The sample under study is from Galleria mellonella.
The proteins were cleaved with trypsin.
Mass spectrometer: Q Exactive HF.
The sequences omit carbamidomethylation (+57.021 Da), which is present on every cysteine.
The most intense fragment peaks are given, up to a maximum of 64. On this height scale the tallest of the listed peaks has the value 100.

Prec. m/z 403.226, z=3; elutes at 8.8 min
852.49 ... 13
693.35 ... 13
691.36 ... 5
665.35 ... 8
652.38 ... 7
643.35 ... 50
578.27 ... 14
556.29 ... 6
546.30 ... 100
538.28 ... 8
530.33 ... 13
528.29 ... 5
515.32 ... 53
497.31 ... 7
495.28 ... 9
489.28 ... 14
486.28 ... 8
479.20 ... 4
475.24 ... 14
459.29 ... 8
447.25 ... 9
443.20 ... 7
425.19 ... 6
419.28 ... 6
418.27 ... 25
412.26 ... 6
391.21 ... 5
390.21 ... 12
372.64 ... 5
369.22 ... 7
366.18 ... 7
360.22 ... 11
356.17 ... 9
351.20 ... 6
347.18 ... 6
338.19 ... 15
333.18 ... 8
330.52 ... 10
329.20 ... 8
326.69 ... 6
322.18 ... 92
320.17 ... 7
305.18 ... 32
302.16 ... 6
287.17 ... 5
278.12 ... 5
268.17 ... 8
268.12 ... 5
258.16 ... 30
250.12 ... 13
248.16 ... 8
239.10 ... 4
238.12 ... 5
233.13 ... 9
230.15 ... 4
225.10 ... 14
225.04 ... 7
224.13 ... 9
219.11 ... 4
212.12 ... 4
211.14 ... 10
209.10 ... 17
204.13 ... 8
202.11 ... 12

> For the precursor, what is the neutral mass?
That works out to 1206.656 Da: (m/z − 1.00728) × 3.

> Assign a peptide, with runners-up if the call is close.
FAHSLHPLGTK
How sure: 0.99

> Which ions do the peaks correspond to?
248.16 = y2; 305.18 = y3; 418.27 = y4; 515.32 = y5; 258.16 = y5^2; 652.38 = y6; 326.69 = y6^2; 852.49 = y8; 495.28 = y9^2; 330.52 = y9^3; 219.11 = b2; 356.17 = b3; 556.29 = b5; 693.35 = b6; 347.18 = b6^2; 230.15 = y2-H2O; 287.17 = y3-H2O; 497.31 = y5-H2O; 486.28 = y9-H2O^2; 425.19 = b4-H2O; 538.28 = b5-H2O; 528.29 = a5; 665.35 = a6; 268.17 = PLG internal; 320.17 = HSL-H2O internal; 338.19 = HSL internal; 369.22 = PLGT internal; 475.24 = HSLH internal